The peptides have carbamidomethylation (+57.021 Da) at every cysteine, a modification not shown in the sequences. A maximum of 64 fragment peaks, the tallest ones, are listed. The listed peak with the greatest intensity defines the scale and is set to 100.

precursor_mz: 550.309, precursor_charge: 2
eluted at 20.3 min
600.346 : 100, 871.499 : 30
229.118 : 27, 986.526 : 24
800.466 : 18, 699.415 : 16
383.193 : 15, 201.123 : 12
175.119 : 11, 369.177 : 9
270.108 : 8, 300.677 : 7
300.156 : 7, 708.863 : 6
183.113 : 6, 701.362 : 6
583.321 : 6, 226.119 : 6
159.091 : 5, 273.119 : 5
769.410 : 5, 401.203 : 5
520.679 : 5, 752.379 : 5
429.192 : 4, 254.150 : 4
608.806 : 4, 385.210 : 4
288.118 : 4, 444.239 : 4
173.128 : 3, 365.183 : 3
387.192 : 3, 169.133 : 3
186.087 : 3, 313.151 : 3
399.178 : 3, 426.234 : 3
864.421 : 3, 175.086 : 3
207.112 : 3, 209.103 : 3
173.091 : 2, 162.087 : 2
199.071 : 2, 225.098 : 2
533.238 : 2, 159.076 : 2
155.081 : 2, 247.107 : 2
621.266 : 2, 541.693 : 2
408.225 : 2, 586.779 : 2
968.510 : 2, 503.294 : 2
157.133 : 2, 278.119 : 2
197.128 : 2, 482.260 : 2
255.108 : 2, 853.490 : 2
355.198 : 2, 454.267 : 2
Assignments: 175.119 -> y1 +R, 503.294 -> y4 +QSI, 600.346 -> y5 +P, 300.677 -> y5^2+, 699.415 -> y6 +V, 800.466 -> y7 +T, 871.499 -> y8 +A, 986.526 -> y9 +D, 229.118 -> b2 +ID, 300.156 -> b3 +A, 401.203 -> b4 +T, 583.321 -> y5-NH3, 853.490 -> y8-H2O, 968.510 -> y9-H2O, 383.193 -> b4-H2O, 482.260 -> b5-H2O, 201.123 -> a2, 155.081 -> AT-H2O internal, 169.133 -> VP-CO internal, 173.091 -> AT internal, 197.128 -> VP internal, 226.119 -> PQ internal, 270.108 -> DAT-H2O internal, 288.118 -> DAT internal, 313.151 -> PQS internal, 426.234 -> TVPQ internal
Best candidate: IDATVPQSIR, 0.99
Mods: none | Formula: C47H82N14O16 | Theoretical neutral mass: 1098.6033 Da | Share of listed intensity explained: 71% | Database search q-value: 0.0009 | Peptide ends: one end was not made by the enzyme

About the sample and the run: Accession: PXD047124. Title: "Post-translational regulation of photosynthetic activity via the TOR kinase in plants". The biological material was derived from Nicotiana benthamiana. Recorded for this sample: material: leaf; treatment: biotin labelling; time: 2 h; extract: streptavidin enrichment of biotinylated proteins. Digestion was done with trypsin. Which instrument and fragmentation? Q Exactive and HCD.